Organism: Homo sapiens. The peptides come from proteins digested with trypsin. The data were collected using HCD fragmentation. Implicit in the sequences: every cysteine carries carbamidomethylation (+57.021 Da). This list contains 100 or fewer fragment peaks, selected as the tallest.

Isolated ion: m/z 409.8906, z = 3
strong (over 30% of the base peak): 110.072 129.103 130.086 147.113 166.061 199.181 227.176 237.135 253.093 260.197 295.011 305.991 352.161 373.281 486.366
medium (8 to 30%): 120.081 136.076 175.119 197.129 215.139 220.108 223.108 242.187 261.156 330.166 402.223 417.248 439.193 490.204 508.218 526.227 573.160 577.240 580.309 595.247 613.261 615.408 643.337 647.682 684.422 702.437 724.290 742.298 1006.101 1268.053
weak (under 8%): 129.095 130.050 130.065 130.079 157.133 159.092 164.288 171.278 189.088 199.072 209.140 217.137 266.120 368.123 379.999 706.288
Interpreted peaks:
147.113 y1
260.197 y2
373.281 y3
486.366 y4
615.408 y5
702.437 y6
237.135 b2
352.161 b3
439.193 b4
526.227 b5
613.261 b6
742.298 b7
129.103 y1-H2O
130.086 y1-NH3
242.187 y2-H2O
508.218 b5-H2O
595.247 b6-H2O
724.290 b7-H2O
209.140 a2
199.181 int. IL-CO
227.176 int. IL
253.093 int. HD
330.166 int. SQ(deam)I
110.072 H immonium
Interpretation: VHDSSSQ(deam)ILLK - very high, 99%
Monoisotopic mass: 1226.6507 Da | Mass error: -0.6 ppm | Explained intensity: 69% | Cleavages seen: 9 of 10 | Species: Homo sapiens | Order taken from the database: V1-H2